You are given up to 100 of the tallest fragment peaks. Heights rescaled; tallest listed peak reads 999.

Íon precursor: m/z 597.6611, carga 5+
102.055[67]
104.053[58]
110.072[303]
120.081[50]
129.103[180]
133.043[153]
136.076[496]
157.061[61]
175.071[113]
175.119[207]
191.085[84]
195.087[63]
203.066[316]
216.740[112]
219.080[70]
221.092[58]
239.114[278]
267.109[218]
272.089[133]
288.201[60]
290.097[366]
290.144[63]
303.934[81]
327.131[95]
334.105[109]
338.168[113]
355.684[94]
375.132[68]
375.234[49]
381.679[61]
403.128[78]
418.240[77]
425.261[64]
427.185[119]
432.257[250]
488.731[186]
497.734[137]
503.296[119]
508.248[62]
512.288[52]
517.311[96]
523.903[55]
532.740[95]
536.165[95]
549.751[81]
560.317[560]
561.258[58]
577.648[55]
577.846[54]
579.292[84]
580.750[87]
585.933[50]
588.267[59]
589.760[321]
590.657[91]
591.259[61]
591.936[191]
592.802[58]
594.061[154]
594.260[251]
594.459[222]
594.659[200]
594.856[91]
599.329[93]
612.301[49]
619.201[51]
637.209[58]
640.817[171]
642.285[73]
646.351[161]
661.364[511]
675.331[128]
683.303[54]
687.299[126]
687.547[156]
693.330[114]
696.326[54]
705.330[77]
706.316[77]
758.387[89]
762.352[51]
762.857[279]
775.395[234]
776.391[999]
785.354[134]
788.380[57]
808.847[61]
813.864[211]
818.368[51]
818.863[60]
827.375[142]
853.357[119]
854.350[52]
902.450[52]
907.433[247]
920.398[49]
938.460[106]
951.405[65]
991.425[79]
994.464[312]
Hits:
1) THTGEKPYQC[+57.0215]EEC[+57.0215]DKC[+57.0215]FSQSSHLR (prob. 90%)
Calculated monoisotopic mass: 2983.2647 Da
Species: Mus musculus
Observed mass: 2983.269 Da
Order not shown by the fragments: T1-H2, T3-E11, E12-K15, C16-Q19
Assignments:
- 102.055: immonium E
- 110.072: immonium H
- 120.081: immonium F
- 133.043: immonium C(cam)
- 136.076: immonium Y
- 175.119: y(1)
- 239.114: b(2)
- 288.201: y(2)
- 355.684: y(6)-NH3^2
- 425.261: y(3)
- 512.288: y(4)
- 561.258: y(9)^2
- 594.061: parent-H2O^5
- 594.260: parent-NH3^5
- 594.459: parent-NH3^5 13C
- 594.659: parent-NH3^5 13C2
- 594.856: parent-NH3^5 13C3
- 599.329: y(5)
- 818.368: y(13)-H2O^2
- 818.863: y(13)-H2O^2 13C
- 827.375: y(13)^2
Probable co-eluting peptide: HELQANC[+57.0215]YEEVKDR (3+), giving b(2) 267.109, y(2) 290.144, y(3) 418.240, b(4) 508.248, y(4) 517.311, b(5) 579.292, y(5) 646.351, b(6) 693.330, y(6) 775.395, b(7) 853.357, y(7) 938.460

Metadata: Sample source (organism): Mus musculus. Experimental condition: genotype: wild type; health: healthy. The sample was digested using trypsin. Fragmentation was carried out by HCD, with Q Exactive HF-X as the instrument.